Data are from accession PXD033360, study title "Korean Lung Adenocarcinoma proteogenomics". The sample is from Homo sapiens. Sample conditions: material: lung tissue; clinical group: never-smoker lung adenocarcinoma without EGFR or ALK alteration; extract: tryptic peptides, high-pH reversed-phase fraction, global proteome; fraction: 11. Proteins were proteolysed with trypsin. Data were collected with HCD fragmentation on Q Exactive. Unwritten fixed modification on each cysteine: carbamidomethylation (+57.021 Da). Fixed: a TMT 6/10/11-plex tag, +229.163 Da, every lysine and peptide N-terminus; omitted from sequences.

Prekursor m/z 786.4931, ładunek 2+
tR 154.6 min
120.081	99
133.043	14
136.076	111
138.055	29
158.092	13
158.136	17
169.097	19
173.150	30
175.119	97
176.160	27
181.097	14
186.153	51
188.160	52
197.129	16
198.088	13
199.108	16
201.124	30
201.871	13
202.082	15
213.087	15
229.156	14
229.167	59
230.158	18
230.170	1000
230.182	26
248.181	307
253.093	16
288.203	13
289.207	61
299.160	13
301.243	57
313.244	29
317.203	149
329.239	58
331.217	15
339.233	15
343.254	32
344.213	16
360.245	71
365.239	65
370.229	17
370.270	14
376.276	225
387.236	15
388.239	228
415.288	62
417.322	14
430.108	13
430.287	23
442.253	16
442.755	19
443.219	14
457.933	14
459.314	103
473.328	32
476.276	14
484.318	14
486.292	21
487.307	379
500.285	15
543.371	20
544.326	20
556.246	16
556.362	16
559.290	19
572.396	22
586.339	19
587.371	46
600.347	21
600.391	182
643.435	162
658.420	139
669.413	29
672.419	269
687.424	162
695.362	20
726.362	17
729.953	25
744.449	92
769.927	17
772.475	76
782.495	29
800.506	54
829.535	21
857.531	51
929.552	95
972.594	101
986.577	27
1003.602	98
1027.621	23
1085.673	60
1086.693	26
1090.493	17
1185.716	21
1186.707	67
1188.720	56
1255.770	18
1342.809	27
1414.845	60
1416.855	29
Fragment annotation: 229.156: y2 +PL, 643.435: y4 +GK, 772.475: y5 +E, 972.594: y7 +SL, 1085.673: y8 +I, 1255.770: y10 +AV, 317.203: b1 +S, 388.239: b2 +A, 487.307: b3 +V, 600.391: b4 +I, 687.424: b5 +S, 800.506: b6 +L, 929.552: b7 +E, 986.577: b8 +G, 672.419: b9++ +K, 370.229: b2-H2O, 669.413: b5-H2O, 782.495: b6-H2O, 289.207: a1, 360.245: a2, 459.314: a3, 572.396: a4, 544.326: internal EGK, 230.170: whole tag
Putative IDs:
- SAVISLEGKPL | almost certain
PTMs: only the fixed ones | Error: +1.1 ppm | Share of listed intensity explained: 53% | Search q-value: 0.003 | Order taken from the database: P10-L11